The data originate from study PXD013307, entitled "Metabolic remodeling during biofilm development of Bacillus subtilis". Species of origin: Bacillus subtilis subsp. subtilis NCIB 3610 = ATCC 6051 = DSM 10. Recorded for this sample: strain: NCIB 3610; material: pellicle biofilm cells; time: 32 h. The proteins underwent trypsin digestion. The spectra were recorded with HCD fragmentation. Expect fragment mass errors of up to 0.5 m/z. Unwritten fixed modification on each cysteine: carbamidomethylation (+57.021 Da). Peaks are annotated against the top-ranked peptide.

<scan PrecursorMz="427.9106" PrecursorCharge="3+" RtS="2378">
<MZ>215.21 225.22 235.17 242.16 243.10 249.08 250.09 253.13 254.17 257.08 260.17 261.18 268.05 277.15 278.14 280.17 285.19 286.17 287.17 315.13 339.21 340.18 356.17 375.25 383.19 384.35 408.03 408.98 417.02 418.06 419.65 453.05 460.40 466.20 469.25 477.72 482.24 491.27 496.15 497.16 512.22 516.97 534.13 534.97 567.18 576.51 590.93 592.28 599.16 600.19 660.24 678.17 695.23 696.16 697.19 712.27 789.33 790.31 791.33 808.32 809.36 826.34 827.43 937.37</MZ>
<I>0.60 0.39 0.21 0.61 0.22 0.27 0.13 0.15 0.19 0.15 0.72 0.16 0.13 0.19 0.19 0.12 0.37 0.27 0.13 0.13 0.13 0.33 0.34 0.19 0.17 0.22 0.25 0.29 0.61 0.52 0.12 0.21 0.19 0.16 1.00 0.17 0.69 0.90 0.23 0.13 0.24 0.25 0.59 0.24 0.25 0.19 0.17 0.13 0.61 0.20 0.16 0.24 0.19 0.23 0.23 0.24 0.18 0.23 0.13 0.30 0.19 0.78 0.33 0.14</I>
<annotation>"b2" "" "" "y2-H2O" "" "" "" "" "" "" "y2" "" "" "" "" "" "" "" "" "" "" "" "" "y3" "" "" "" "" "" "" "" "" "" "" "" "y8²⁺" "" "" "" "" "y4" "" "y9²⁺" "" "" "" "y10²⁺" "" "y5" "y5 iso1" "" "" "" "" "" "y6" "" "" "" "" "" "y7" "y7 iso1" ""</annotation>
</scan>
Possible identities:
  TLLQNISHDLK 99%
Theoretical neutral mass: 1280.7089 Da
Precursor error: +0.9 ppm
Cleavages seen: 9 of 10
Neutral mass: 1280.710 Da
Order not shown by the fragments: L10-K11